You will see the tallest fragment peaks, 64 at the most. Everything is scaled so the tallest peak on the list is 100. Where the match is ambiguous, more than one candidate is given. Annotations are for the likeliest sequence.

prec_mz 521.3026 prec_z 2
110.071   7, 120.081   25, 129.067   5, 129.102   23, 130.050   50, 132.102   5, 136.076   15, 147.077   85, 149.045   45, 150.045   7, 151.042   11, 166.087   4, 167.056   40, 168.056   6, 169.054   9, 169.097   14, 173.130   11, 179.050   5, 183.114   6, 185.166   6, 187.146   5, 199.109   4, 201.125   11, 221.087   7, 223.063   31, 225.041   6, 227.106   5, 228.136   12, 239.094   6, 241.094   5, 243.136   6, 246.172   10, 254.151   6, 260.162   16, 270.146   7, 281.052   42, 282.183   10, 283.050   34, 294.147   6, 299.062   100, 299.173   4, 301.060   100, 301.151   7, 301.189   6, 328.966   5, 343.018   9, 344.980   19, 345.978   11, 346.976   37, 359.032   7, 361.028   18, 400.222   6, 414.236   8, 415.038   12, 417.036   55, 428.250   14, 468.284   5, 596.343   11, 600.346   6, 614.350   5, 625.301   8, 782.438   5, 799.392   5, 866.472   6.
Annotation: 147.077 y1 +Q; 260.162 y2 +I; 428.250 y4 +PA; 201.125 b2 +VT; 400.222 b4 +AQ; 614.350 b6 +LT; 782.438 b8 +PA; 129.067 y1-H2O; 130.050 y1-NH3; 243.136 y2-NH3; 183.114 b2-H2O; 254.151 b3-H2O; 596.343 b6-H2O; 173.130 a2; 270.146 int. TPA; 282.183 int. PAI; 301.151 int. TAQ; 414.236 int. TAQL
Call: VTAQLTPAIQ, probability 99%
Chemical formula: C46H80N12O15 | Monoisotopic mass: 1040.5866 Da | Error: +3.9 ppm | Share of listed intensity explained: 25% | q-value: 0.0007 | Measured neutral mass: 1040.591 Da | Order not shown by the fragments: V1-T2, A3-Q4, L5-T6, P7-A8

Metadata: The biological material was derived from Danio rerio. Conditions of this sample: material: gut; genotype: wild type. The peptides result from digestion with trypsin. The measurements used Orbitrap Exploris 480 as the mass spectrometer and HCD for fragmentation.